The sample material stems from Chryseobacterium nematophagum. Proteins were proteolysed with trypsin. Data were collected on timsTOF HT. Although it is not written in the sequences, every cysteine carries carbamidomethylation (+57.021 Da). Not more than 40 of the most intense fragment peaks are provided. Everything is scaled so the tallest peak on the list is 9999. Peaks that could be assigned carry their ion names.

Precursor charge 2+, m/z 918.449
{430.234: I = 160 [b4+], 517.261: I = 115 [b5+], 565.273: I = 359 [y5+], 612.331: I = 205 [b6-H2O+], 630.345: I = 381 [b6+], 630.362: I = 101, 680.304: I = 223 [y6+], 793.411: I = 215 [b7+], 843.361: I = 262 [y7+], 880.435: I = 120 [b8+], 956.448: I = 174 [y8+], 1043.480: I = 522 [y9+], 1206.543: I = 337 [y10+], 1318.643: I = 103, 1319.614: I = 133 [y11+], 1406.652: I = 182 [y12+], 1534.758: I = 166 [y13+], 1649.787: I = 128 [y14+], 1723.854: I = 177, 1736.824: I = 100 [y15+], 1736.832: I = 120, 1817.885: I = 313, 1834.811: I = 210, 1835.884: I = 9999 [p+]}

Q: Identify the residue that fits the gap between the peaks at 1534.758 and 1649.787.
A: Delta = 115.029; match: aspartate (D) (residue mass 115.027).

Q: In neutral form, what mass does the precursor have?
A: With 1.00728 as the proton mass, (m/z − 1.00728) × 2 = 1834.883 Da.

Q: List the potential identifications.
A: {"VSDKSIYSIYDFGGQ[Deamidated]R": "high, 95%"}

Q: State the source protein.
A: T9SS C-terminal target domain-containing protein (D1632_17435, A0A3M7L7U5), residues 910 to 925.

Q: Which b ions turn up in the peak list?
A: b4, b5, b6, b7 and b8.

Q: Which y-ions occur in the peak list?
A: y5, y6, y7, y8, y9, y10, y11, y12, y13, y14 and y15.